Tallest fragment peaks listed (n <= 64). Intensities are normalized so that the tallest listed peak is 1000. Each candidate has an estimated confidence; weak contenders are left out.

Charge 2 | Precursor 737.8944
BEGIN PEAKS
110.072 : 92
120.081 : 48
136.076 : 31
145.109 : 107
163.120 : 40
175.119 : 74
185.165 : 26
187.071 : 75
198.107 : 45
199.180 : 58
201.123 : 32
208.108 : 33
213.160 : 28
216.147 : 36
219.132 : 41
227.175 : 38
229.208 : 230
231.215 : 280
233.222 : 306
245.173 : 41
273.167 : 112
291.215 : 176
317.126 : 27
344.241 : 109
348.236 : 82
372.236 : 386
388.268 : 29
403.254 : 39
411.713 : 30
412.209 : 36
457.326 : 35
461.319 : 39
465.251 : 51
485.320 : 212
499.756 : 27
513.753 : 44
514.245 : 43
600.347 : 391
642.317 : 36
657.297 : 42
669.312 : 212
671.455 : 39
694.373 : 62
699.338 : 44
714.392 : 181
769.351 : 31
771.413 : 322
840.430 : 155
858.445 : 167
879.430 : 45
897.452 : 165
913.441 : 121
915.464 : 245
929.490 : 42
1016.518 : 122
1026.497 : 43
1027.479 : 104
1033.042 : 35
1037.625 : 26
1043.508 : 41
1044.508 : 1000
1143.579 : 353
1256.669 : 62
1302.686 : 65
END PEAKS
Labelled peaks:
- 219.13: y2 +LS
- 273.17: b2 +[+144.1021]-GA
- 372.24: b3 +V
- 485.32: b4 +L
- 600.35: b5 +D
- 714.39: b6 +N
- 771.41: b7 +G
- 858.45: b8 +S
- 915.46: b9 +G
- 1044.51: b10 +E
- 1143.58: b11 +V
- 1256.67: b12 +L
- 201.12: y2-18
- 840.43: b8-18
- 897.45: b9-18
- 1026.50: b10-18
- 1027.48: b10-17
- 245.17: a2
- 344.24: a3
- 457.33: a4
- 1016.52: a10
- 185.17: int(VL-28)
- 187.07: int(GE)
- 199.18: int(LL-28)
- 213.16: int(VL)
- 227.18: int(LL)
- 145.11: tag ion
Hits:
1. [+144.1021]-GAVLDNGSGEVLLS (prob. 0.99)
Mods: an iTRAQ 4-plex tag on the N-terminus | Molecular formula: C60[13C]3H107N16[15N]O23 | Calculated monoisotopic mass: 1473.7797 Da | Precursor mass error: -3.7 ppm | Explained intensity: 63% | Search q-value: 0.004 | Observed mass: 1473.774 Da | Cleavage: one end was not made by the enzyme

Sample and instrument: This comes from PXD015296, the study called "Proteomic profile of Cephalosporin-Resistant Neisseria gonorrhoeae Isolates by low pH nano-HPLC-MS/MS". Material from Neisseria gonorrhoeae was analysed. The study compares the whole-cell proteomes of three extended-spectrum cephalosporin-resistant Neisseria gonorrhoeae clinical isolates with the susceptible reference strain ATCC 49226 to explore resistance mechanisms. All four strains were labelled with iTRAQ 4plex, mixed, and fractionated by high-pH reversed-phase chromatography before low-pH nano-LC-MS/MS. Proteolysis was carried out with trypsin. Mass spectrometer used: Q Exactive.